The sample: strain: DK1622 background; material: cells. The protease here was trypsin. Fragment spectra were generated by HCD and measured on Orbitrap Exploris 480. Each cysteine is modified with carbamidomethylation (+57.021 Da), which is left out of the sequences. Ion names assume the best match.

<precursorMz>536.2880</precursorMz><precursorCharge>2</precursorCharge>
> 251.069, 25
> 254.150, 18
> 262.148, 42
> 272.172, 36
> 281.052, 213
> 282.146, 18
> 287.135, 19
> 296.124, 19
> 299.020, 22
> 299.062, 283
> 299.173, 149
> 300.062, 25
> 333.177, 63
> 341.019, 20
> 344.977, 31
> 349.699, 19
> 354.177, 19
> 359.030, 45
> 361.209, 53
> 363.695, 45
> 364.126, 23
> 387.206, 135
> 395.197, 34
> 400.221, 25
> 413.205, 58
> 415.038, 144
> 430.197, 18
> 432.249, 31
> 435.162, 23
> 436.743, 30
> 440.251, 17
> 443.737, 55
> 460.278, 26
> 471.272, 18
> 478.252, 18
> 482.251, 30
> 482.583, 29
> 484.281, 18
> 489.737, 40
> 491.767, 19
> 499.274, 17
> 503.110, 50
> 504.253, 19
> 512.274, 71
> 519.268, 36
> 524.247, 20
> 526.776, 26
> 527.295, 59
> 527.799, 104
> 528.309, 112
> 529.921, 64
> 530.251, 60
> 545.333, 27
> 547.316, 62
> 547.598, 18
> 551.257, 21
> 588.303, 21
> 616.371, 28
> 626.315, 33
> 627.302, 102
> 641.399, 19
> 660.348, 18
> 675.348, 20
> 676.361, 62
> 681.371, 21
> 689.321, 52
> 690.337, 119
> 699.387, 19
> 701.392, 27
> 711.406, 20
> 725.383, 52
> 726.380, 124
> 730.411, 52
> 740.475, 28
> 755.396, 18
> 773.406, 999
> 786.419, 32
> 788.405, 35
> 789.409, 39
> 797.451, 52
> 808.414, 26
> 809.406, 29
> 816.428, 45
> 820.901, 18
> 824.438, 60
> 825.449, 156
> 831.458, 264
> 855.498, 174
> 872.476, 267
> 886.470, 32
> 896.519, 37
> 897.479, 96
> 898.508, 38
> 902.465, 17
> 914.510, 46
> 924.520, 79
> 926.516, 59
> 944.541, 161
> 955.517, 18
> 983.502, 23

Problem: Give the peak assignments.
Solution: 282.146 -> b3-17; 299.173 -> b3; 361.209 -> y3; 387.206 -> y7(2+); 413.205 -> int(VPES); 436.743 -> y8(2+); 460.278 -> y4; 491.767 -> y9-18(2+); 512.274 -> int(PESVV); 547.316 -> y5; 627.302 -> int(PESVVD); 676.361 -> y6; 755.396 -> y7-18; 773.406 -> y7; 872.476 -> y8; 983.502 -> y9-17

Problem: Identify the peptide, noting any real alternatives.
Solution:
1. AQVPESVVDK, firm
Likely interfering peptide: KLTNALVDAK (2+), giving 333.177 -> y3; 432.249 -> y4; 545.333 -> y5; 616.371 -> y6; 641.399 -> b6; 730.411 -> y7; 831.458 -> y8; 855.498 -> b8; 944.541 -> y9